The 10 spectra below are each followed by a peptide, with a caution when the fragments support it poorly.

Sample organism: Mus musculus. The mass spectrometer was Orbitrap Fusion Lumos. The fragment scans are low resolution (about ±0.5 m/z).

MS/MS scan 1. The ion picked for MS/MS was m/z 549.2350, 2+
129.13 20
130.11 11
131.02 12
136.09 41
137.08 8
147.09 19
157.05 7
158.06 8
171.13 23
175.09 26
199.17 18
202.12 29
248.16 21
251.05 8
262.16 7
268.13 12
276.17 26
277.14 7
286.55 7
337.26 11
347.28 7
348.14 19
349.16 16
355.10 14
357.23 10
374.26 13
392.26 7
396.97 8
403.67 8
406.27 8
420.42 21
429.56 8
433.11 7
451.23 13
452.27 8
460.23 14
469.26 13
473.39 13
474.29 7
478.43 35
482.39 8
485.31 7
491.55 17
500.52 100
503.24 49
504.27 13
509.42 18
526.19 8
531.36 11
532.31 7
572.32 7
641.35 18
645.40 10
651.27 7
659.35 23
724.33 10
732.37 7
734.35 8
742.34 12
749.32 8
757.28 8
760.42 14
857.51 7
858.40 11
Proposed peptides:
- AAPTSS[Phospho]PGSSR [good, 95%]
- AAPTS[Phospho]SPGSSR [speculative, 5%]
The doubt is over which residue is modified.
Precursor mass error: +0.4 ppm
Marked peaks, assuming the first: 175.09 -> y1, 262.16 -> y2, 406.27 -> y4, 503.24 -> y5, 757.28 -> y7, 858.40 -> y8, 478.43 -> y9++, 749.32 -> b8, 157.05 -> y1-H2O, 158.06 -> y1-NH3, 485.31 -> y5-H2O, 572.32 -> y6-H3PO4, 286.55 -> y6-H3PO4++, 659.35 -> y7-H3PO4, 760.42 -> y8-H3PO4, 857.51 -> y9-H3PO4, 651.27 -> b8-H3PO4, 500.52 -> p-H3PO4++, 504.27 -> y5 13C

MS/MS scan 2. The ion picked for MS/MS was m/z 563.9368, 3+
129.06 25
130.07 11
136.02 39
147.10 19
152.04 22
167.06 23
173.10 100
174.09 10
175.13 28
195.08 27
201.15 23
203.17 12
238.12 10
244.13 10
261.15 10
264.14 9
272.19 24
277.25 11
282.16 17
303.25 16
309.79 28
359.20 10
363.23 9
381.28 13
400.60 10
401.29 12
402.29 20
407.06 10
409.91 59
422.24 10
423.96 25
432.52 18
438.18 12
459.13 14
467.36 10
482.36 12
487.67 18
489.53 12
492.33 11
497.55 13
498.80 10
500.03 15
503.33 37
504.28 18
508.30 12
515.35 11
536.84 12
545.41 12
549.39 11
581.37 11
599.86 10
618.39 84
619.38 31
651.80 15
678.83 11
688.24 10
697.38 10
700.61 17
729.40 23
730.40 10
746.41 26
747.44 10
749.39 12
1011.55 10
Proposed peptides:
- TVGHSVVS[Phospho]PQDTVQR [good, 85%]
- TVGHS[Phospho]VVSPQDTVQR [speculative, 10%]
The doubt is over which residue is modified.
Precursor mass error: +0.2 ppm
Marked peaks, assuming the first: 175.13 -> y1, 303.25 -> y2, 402.29 -> y3, 503.33 -> y4, 618.39 -> y5, 746.41 -> y6, 422.24 -> y7++, 201.15 -> b2, 482.36 -> b5, 581.37 -> b6, 536.84 -> b10++, 729.40 -> y6-NH3, 1011.55 -> y9-H3PO4, 545.41 -> b11-H3PO4++, 173.10 -> a2, 749.39 -> b8-H3PO4 or b14-H2O++, 619.38 -> y5 13C, 730.40 -> y6-NH3 13C, 747.44 -> y6 13C

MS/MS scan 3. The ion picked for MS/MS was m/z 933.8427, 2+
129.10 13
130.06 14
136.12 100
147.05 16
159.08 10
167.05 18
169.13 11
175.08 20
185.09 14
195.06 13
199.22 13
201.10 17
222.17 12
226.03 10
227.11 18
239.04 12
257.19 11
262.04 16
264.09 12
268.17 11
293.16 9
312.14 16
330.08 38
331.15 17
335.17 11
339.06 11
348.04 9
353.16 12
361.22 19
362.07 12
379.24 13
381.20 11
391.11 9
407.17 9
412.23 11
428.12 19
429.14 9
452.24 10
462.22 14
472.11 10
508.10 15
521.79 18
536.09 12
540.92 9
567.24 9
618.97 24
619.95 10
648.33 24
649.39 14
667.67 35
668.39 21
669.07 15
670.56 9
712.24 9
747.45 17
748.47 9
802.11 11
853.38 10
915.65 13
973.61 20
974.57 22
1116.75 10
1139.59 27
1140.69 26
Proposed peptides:
- ST[Phospho]S[Phospho]PPPS[Phospho]PEVWAESR [tentative, 50%]
- S[Phospho]TS[Phospho]PPPS[Phospho]PEVWAESR [tentative, 40%]
- S[Phospho]T[Phospho]SPPPS[Phospho]PEVWAESR [speculative, 10%]
The doubt is over which residue is modified.
Marked peaks, assuming the first: 175.08 -> y1, 262.04 -> y2, 391.11 -> y3, 462.22 -> y4, 648.33 -> y5, 747.45 -> y6, 973.61 -> y8, 1139.59 -> y10-H3PO4, 667.67 -> y12-H3PO4++ or y11++, 159.08 -> imm W, 748.47 -> y6 13C

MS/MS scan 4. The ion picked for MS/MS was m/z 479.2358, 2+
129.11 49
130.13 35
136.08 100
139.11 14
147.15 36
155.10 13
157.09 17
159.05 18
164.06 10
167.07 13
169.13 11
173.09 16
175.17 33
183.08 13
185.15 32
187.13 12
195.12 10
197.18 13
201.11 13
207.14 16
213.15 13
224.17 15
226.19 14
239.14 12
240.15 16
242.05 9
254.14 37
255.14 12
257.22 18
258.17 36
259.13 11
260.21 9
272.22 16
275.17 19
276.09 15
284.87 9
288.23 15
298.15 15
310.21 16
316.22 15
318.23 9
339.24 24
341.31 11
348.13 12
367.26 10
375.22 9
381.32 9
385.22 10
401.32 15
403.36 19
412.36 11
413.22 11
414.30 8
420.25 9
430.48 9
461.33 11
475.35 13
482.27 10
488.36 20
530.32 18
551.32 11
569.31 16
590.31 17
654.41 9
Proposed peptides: no reliable match

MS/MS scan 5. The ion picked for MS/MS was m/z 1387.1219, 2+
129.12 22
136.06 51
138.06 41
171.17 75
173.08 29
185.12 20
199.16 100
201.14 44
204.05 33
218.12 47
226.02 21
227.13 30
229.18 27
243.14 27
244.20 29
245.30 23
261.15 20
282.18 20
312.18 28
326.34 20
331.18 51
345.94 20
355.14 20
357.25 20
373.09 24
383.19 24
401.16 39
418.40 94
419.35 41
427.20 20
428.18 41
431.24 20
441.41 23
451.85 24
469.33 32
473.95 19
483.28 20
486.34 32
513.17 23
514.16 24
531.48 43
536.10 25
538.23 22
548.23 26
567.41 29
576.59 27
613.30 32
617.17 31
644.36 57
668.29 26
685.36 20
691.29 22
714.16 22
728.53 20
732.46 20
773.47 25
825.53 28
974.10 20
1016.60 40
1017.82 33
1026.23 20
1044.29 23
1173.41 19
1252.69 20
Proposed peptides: not identified

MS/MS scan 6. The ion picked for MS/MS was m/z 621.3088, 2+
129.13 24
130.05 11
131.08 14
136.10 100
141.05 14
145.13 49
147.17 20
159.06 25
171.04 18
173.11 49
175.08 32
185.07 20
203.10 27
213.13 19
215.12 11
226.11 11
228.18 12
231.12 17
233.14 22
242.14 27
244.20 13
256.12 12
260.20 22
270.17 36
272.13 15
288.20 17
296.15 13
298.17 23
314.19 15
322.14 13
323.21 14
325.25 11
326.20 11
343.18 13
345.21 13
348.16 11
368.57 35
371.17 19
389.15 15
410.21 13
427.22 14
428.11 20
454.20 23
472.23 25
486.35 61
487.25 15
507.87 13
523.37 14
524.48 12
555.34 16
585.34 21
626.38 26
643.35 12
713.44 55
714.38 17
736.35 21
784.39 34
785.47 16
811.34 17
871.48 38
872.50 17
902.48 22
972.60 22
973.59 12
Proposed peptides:
- IVSATLGAAS[Phospho]SGK [tentative, 40%]
- IVSATLGAASS[Phospho]GK [speculative, 20%]
- KDVNLSKT[Phospho]EK [speculative, 15%]
Marked peaks, assuming the first: 147.17 -> y1, 871.48 -> y9, 213.13 -> b2, 371.17 -> b4, 472.23 -> b5, 585.34 -> b6, 713.44 -> b8, 784.39 -> b9, 454.20 -> b5-H2O, 185.07 -> a2, 272.13 -> a3, 343.18 -> a4, 714.38 -> b8 13C, 785.47 -> b9 13C, 872.50 -> y9 13C

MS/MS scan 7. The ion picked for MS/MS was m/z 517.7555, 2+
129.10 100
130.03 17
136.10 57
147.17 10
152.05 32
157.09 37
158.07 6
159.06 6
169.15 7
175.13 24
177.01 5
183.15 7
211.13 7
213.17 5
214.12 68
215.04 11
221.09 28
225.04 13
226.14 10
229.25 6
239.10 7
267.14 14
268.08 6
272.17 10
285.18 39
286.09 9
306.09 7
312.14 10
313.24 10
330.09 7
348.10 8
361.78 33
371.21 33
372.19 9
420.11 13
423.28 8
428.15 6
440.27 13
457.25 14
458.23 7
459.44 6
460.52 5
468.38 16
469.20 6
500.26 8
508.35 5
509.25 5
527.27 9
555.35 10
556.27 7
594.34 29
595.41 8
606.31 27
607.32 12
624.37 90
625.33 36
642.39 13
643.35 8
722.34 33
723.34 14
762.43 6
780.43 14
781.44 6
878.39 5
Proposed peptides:
- GVGVPSS[Phospho]PVR [tentative, 60%]
- GVGVPS[Phospho]SPVR [tentative, 40%]
The doubt is over which residue is modified.
Marked peaks, assuming the first: 175.13 -> y1, 371.21 -> y3, 722.34 -> y6, 361.78 -> y6++, 878.39 -> y8, 157.09 -> b2, 214.12 -> b3, 313.24 -> b4, 440.27 -> y4-H3PO4, 527.27 -> y5-H3PO4, 624.37 -> y6-H3PO4, 780.43 -> y8-H3PO4, 762.43 -> b9-H3PO4, 129.10 -> a2, 285.18 -> a4, 372.19 -> y3 13C, 781.44 -> y8-H3PO4 13C

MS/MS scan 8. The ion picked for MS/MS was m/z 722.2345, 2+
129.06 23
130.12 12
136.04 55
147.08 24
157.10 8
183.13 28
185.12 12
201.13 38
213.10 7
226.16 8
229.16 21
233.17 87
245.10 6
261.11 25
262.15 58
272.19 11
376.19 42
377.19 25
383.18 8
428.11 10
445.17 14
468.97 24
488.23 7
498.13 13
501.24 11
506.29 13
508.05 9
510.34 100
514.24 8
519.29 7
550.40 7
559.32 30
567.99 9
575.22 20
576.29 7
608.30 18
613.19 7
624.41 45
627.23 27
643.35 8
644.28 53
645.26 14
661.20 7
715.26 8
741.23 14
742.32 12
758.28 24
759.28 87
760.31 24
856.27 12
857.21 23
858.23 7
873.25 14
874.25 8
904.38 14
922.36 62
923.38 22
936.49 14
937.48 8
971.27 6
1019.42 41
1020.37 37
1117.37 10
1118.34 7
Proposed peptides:
- LDPYDS[Phospho]S[Phospho]EDDK [tentative, 50%]
- LDPY[Phospho]DSS[Phospho]EDDK [speculative, 30%]
- LDPY[Phospho]DS[Phospho]SEDDK [speculative, 15%]
The doubt is over which residue is modified.
Marked peaks, assuming the first: 147.08 -> y1, 262.15 -> y2, 506.29 -> y4, 608.30 -> y9++, 229.16 -> b2, 129.06 -> y1-H2O, 245.10 -> y2-NH3, 488.23 -> y4-H2O, 575.22 -> y5-H3PO4, 857.21 -> y7-H3PO4, 1117.37 -> y9-H3PO4, 201.13 -> a2, 136.04 -> imm Y, 858.23 -> y7-H3PO4 13C

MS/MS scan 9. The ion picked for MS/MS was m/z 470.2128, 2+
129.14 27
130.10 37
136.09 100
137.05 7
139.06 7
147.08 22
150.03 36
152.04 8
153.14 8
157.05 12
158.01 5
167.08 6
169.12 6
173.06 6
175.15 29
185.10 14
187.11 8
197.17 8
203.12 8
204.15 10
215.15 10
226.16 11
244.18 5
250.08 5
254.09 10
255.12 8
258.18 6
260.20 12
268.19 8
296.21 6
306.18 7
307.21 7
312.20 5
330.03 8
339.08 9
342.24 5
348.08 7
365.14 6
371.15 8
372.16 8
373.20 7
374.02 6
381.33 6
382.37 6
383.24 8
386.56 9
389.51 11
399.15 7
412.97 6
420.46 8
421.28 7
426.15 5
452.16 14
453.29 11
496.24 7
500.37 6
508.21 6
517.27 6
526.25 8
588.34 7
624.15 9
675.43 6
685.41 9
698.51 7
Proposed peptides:
- S[Phospho]PSAQELK [good, 95%]
Precursor mass error: +0.0 ppm
Marked peaks: 147.08 -> y1, 260.20 -> y2, 517.27 -> y4, 588.34 -> y5, 675.43 -> y6, 129.14 -> y1-H2O, 130.10 -> y1-NH3, 372.16 -> y3-NH3, 500.37 -> y4-NH3, 167.08 -> b2-H3PO4, 254.09 -> b3-H3PO4

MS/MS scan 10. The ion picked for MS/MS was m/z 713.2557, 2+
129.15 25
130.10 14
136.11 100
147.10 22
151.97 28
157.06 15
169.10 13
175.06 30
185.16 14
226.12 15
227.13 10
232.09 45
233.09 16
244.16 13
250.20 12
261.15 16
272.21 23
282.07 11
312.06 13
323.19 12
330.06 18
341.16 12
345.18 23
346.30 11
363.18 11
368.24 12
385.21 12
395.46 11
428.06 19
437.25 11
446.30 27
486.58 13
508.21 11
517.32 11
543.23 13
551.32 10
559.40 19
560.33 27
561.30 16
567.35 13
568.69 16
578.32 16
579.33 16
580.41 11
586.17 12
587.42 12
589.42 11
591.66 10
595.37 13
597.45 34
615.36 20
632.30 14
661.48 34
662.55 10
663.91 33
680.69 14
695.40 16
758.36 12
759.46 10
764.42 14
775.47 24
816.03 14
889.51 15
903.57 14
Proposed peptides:
- SS[Phospho]S[Phospho]DNNTNTLGR [tentative, 50%]
- S[Phospho]SS[Phospho]DNNTNTLGR [tentative, 40%]
- S[Phospho]S[Phospho]SDNNTNTLGR [speculative, 5%]
The doubt is over which residue is modified.
Marked peaks, assuming the first: 175.06 -> y1, 232.09 -> y2, 345.18 -> y3, 446.30 -> y4, 560.33 -> y5, 661.48 -> y6, 775.47 -> y7, 889.51 -> y8, 157.06 -> b2-H3PO4 or y1-H2O, 663.91 -> p-H3PO4++, 662.55 -> y6 13C